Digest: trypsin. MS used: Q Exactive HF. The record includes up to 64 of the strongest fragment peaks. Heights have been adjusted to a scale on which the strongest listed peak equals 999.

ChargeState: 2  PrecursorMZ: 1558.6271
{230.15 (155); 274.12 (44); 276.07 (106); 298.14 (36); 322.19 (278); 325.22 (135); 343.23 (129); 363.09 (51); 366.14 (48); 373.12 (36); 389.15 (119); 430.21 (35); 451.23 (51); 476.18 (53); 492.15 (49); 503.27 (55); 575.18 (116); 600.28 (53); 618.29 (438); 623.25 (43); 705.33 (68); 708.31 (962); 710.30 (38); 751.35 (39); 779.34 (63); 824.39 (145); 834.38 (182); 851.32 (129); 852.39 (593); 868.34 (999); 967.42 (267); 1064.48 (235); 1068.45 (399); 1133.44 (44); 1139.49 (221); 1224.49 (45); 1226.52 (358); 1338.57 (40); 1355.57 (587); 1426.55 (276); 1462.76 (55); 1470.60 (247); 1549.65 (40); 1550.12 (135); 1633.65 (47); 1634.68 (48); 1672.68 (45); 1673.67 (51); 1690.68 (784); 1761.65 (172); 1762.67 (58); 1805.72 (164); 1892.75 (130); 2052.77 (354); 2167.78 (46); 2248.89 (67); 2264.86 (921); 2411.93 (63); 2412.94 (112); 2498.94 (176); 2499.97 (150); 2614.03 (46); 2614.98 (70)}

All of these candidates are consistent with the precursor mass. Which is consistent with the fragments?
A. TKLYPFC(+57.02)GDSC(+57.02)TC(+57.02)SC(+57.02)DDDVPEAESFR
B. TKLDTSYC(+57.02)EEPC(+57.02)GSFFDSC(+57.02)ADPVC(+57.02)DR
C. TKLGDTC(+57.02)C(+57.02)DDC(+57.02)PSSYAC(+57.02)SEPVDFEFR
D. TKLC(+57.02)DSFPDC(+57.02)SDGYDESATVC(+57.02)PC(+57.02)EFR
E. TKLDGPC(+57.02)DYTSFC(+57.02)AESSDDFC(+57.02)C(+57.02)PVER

Option: D; peptide: TKLC(+57.02)DSFPDC(+57.02)SDGYDESATVC(+57.02)PC(+57.02)EFR. Matching b and y ions: 3 for A, 2 for B, 4 for C, 30 for D and 3 for E.

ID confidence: very high
Fragment assignments: 230.15 [b2]; 274.12 [LC(+57.02) internal]; 276.07 [C(+57.02)D internal]; 322.19 [y2]; 325.22 [b3-H2O]; 343.23 [b3]; 363.09 [C(+57.02)DS internal]; 389.15 [LC(+57.02)D internal]; 451.23 [y3]; 476.18 [LC(+57.02)DS internal]; 503.27 [b4]; 575.18 [PDC(+57.02)SD internal]; 600.28 [b5-H2O]; 618.29 [b5]; 705.33 [b6]; 708.31 [y5]; 824.39 [a7]; 834.38 [b7-H2O]; 851.32 [y6-NH3]; 852.39 [b7]; 868.34 [y6]; 967.42 [y7]; 1064.48 [b9]; 1068.45 [y8]; 1139.49 [y9]; 1224.49 [b10]; 1226.52 [y10]; 1355.57 [y11]; 1426.55 [b12]; 1470.60 [y12]; 1550.12 [precursor-NH3^2+]; 1633.65 [y13]; 1672.68 [y14-H2O]; 1673.67 [y14-NH3]; 1690.68 [y14]; 1761.65 [b15]; 1805.72 [y15]; 1892.75 [y16]; 2052.77 [y17]; 2167.78 [y18]; 2248.89 [b20]; 2264.86 [y19]; 2411.93 [y20]; 2412.94 [y20 isotope]; 2498.94 [y21]